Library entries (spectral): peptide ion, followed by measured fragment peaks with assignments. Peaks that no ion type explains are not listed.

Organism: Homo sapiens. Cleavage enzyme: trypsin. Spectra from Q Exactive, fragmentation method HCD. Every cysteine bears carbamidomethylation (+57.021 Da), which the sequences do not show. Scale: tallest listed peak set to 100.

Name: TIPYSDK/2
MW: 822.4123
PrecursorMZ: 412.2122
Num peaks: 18
60.045 3 immonium S
70.066 48 immonium P
74.061 9 a1
84.081 12 immonium K-NH3
86.097 60 immonium L/I
129.102 11 y1-H2O
130.086 4 y1-NH3
136.076 8 immonium Y
147.113 14 y1
187.144 100 a2
215.139 5 b2
233.129 13 internal-PY-CO
261.124 5 internal-PY
262.139 4 y2
305.147 17 y5(2+)
349.173 17 y3
512.236 10 y4
609.289 14 y5
Confidence in the match: almost certain, 99%

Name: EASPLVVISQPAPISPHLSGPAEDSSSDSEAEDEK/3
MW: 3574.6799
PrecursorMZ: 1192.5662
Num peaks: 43
258.144 34 y2-H2O
266.150 13 internal-PAP
270.109 19 b3-H2O
276.155 34 y2
280.165 28 internal-SPL-H2O
288.119 12 b3
298.176 54 internal-SPL
310.212 100 internal-PLV
367.160 31 b4-H2O
369.211 9 internal-ASPL
379.234 19 internal-PAPI
391.180 25 y3
397.246 27 internal-SPLV
409.280 50 internal-PLVV
435.235 11 internal-ISPH
466.265 13 internal-PAPIS
480.245 45 b5-H2O
498.253 31 b5
520.226 21 y4
522.363 12 internal-PLVVI
532.288 10 internal-PISPH
569.329 10 a6
579.312 47 b6-H2O
591.263 30 y5
597.324 45 b6
678.384 17 b7-H2O
696.392 28 b7
807.335 46 y7
1043.935 10 y20(2+)
1183.456 47 y11
1268.057 11 y25-NH3(2+)
1276.575 56 y25(2+)
1298.484 11 y12
1332.097 13 y26-NH3(2+)
1384.107 13 y27(2+)
1440.656 13 y28(2+)
1490.173 11 y29(2+)
1595.615 16 y15
1652.649 21 y16
1739.666 28 y17
1852.738 14 y18
2173.907 14 y21
2384.014 10 y23
Confidence in the match: almost certain, 99%